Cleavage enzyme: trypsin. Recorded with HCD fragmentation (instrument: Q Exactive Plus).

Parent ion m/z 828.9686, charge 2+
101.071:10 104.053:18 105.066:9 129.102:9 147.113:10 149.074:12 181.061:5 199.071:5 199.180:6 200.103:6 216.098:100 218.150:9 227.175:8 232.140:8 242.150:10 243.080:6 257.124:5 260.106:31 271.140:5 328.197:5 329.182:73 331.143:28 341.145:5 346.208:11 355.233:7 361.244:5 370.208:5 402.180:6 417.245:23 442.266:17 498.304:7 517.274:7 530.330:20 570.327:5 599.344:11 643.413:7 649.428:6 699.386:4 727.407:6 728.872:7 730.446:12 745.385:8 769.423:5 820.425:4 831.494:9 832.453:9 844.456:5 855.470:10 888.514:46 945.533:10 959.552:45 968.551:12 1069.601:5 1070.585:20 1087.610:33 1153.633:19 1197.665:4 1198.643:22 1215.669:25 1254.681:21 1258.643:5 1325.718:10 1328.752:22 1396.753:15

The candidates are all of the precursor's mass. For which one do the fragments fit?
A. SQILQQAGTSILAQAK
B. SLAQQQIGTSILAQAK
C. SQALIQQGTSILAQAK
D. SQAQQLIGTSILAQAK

Answer: A

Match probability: 0.99
Marked peaks: 101.071 Imm-Q | 129.102 y(1)-H2O | 147.113 y(1) | 199.071 b(2)-NH3 | 199.180 int IL-CO | 200.103 int QA | 216.098 b(2) | 218.150 y(2) | 227.175 int IL | 242.150 int QI | 257.124 int QQ | 271.140 int AQA | 328.197 y(3)-H2O | 329.182 b(3) | 346.208 y(3) | 355.233 int QIL | 370.208 int LQQ | 417.245 y(4) | 442.266 b(4) | 530.330 y(5) | 570.327 b(5) | 643.413 y(6) | 730.446 y(7) | 769.423 b(7) | 831.494 y(8) | 888.514 y(9) | 959.552 y(10) | 1069.601 y(11)-H2O | 1070.585 y(11)-NH3 | 1087.610 y(11) | 1197.665 y(12)-H2O | 1198.643 y(12)-NH3 | 1215.669 y(12) | 1328.752 y(13)